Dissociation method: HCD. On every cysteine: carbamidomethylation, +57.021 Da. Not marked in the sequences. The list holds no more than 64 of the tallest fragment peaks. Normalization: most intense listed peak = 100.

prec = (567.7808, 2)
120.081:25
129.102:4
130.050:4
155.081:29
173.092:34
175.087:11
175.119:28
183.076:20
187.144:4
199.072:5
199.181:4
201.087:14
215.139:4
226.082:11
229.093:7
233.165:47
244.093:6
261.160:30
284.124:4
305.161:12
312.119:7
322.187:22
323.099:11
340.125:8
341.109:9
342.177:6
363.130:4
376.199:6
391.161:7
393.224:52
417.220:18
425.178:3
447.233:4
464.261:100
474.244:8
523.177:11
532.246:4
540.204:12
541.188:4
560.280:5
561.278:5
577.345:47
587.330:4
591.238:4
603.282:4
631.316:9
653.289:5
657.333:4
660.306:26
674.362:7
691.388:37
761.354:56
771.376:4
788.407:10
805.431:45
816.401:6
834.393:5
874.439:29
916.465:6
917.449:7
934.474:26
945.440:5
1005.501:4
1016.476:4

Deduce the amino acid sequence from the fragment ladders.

Given a precursor m/z of 567.7808 and a charge of 2+, the neutral mass equals 1133.547 Da.

Here is the y series, read from the C-terminus and starting from water plus a proton (19.018):
y1 175.119: +156.101 = R
y2 322.187: +147.068 = F
y3 393.224: +71.037 = A
y4 464.261: +71.037 = A
y5 577.345: +113.084 = L/I
y6 691.388: +114.043 = N
y7 805.431: +114.043 = N
y8 934.474: +129.043 = E
y9 1005.501: +71.027 = A
Final y -> MH+: 129.05 = E

Matched peptide: EAENNLAAFR. Calculated mass: 1133.547 Da. Caveat: nothing in these steps tells L from I.

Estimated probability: 99%
Assignments:
464.26	y4
393.22	y3
577.35	y5
805.43	y7
691.39	y6
173.09	a2
175.12	y1
934.47	y8
120.08	immonium F
322.19	y2
183.08	b2-H2O
201.09	b2
305.16	y2-NH3
540.20	b5-H2O
226.08	internal-EN-H2O
788.41	y7-NH3
917.45	y8-NH3
229.09	internal-NN
674.36	y6-NH3
312.12	b3-H2O
376.20	y3-NH3
342.18	internal-NNL
916.47	y8-H2O
244.09	internal-EN
653.29	b6-H2O
447.23	y4-NH3
541.19	b5-NH3
1005.50	y9
Likely interfering peptide: FLITGADQNR/2 at m/z 567.80, with b2 261.16, y3 417.22, y4 532.25, y5 603.28, y6 660.31, y7 761.35, y8 874.44